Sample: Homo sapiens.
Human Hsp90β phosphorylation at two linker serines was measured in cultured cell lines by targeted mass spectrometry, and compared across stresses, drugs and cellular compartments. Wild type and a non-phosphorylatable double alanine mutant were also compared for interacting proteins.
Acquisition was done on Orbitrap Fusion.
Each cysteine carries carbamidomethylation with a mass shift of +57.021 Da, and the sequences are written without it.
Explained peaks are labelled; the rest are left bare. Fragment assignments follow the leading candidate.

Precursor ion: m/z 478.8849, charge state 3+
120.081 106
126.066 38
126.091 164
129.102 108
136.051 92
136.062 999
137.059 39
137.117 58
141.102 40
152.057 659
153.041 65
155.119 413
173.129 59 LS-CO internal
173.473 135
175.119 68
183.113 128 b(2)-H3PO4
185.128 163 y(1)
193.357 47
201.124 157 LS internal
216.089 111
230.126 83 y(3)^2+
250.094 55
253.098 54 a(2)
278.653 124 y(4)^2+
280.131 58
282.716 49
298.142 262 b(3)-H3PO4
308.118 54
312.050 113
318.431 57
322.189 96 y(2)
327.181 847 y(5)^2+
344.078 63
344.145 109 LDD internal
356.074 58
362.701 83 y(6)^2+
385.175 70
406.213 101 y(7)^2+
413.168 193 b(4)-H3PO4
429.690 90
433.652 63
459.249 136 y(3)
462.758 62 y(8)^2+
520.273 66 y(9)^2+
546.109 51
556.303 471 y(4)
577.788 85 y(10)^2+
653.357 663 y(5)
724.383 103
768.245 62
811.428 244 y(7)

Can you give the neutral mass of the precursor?
Neutral mass: 1433.633 Da; formula: (m/z − 1.00728) × 3.

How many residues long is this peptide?
A total of 12 residues.

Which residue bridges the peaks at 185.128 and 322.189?
The two peaks differ by 137.061; this matches histidine (H), residue mass 137.059.

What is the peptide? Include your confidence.
S[Phospho]LDDLSAPPHHR[Label:13C(6)15N(4)] - 0.99

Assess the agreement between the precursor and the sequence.
The theoretical value, m/z 478.8849, yields a relative error of 0.0 ppm.

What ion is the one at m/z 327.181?
The signal at m/z 327.181 corresponds to y(5)^2+, namely the last 5 residues (PPHHR), charge 2+.

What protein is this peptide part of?
Coiled-coil domain-containing protein 85C (CCDC85C, A6NKD9), residues 246 to 257.